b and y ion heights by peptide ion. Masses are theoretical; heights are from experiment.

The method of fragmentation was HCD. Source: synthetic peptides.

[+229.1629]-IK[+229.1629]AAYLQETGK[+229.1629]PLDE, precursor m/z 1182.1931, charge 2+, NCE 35
343.254/14 (b1)
473.224/14 (y4)
700.512/33 (b2)
771.549/23 (b3)
830.482/8 (y5)
842.586/30 (b4)
887.504/16 (y6)
946.085/100 (b11(2+))
988.551/10 (y7)
994.611/4 (b12(2+))
1005.650/20 (b5)
1011.070/8 (y14(2+))
1051.153/9 (b13(2+))
1108.667/71 (b14(2+))
1118.734/15 (b6)
1245.652/4 (y9)
1246.792/8 (b7)
1375.835/11 (b8)
1533.904/5 (b10)

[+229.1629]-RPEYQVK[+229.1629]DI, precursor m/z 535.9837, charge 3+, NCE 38
132.102/6 (y1)
193.639/17 (b1(2+))
247.129/22 (y2)
306.687/72 (b3(2+))
386.271/33 (b1)
388.219/22 (b4(2+))
452.248/78 (b5(2+))
501.782/22 (b6(2+))
604.387/100 (y3)
610.840/11 (y8(2+))
612.367/11 (b3)
680.411/11 (b7(2+))
703.455/50 (y4)
775.430/6 (b4)
831.514/17 (y5)
903.489/11 (b5)
994.577/11 (y6)
1002.557/11 (b6)
1220.672/6 (y8)

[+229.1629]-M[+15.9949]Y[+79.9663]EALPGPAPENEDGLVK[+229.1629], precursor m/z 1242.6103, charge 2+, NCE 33
376.276/48 (y1)
377.206/7 (b1)
475.344/18 (y2)
588.428/4 (y3)
615.332/1 (y9(2+))
620.235/4 (b2)
645.450/69 (y4)
699.377/1 (y11(2+))
749.278/11 (b3)
760.477/11 (y5)
776.414/13 (y13(2+))
820.315/33 (b4)
832.956/2 (y14(2+))
889.519/5 (y6)
933.399/99 (b5)
1003.562/11 (y7)
1030.452/3 (b6)
1087.473/7 (b7)
1132.605/2 (y8)
1229.657/39 (y9)
1255.563/10 (b9)
1300.695/2 (y10)
1397.747/15 (y11)
1454.769/10 (y12)
1481.658/2 (b11)
1551.822/100 (y13)
1664.906/6 (y14)
1735.943/4 (y15)
1839.771/4 (b14)

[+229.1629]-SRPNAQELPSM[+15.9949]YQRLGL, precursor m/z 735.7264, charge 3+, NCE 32
132.102/2 (y1)
189.123/3 (y2)
237.155/3 (b2(2+))
302.207/1 (y3)
317.202/1 (b1)
342.703/3 (b4(2+))
378.222/5 (b5(2+))
442.251/12 (b6(2+))
458.309/3 (y4)
473.303/2 (b2)
506.772/100 (b7(2+))
540.779/16 (y9(2+))
563.314/82 (b8(2+))
586.367/5 (y5)
597.321/2 (y10(2+))
611.841/8 (b9(2+))
655.357/15 (b10(2+))
684.399/2 (b4)
728.874/12 (b11(2+))
749.430/9 (y6)
755.436/1 (b5)
810.406/3 (b12(2+))
874.435/2 (b13(2+))
883.495/2 (b6)
896.466/2 (y7)
983.498/6 (y8)
1012.537/14 (b7)
1080.551/21 (y9)
1125.621/15 (b8)
1193.635/3 (y10)

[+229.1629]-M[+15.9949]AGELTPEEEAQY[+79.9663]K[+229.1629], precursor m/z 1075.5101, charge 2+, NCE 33
376.276/40 (y1)
377.206/29 (b1)
448.243/18 (b2)
505.264/10 (b3)
619.305/31 (y2)
634.307/29 (b4)
651.794/6 (y8(2+))
747.391/42 (b5)
818.401/39 (y4)
848.439/64 (b6)
887.411/1 (y13(2+))
947.444/14 (y5)
1074.534/8 (b8)
1076.486/22 (y6)
1203.576/8 (b9)
1205.529/6 (y7)
1302.582/100 (y8)
1332.619/8 (b10)
1403.656/26 (b11)
1516.713/14 (y10)
1531.715/4 (b12)
1645.756/2 (y11)
1702.777/6 (y12)
1773.815/7 (y13)
1774.744/7 (b13)

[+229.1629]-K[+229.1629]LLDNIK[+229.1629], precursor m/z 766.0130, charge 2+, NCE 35
376.276/57 (y1)
464.815/16 (b4(2+))
489.360/13 (y2)
521.837/8 (b5(2+))
587.428/45 (b1)
603.403/87 (y3)
700.512/17 (b2)
718.430/18 (y4)
813.596/18 (b3)
831.514/16 (y5)
928.623/100 (b4)
944.598/32 (y6)
1042.666/29 (b5)
1155.750/17 (b6)

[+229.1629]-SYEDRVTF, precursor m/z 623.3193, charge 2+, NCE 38
166.086/31 (y1)
267.134/44 (y2)
317.202/32 (b1)
440.722/100 (b5(2+))
480.266/33 (b2)
490.256/26 (b6(2+))
522.303/85 (y4)
540.780/24 (b7(2+))
609.308/77 (b3)
637.330/56 (y5)
724.335/77 (b4)
929.436/18 (y7)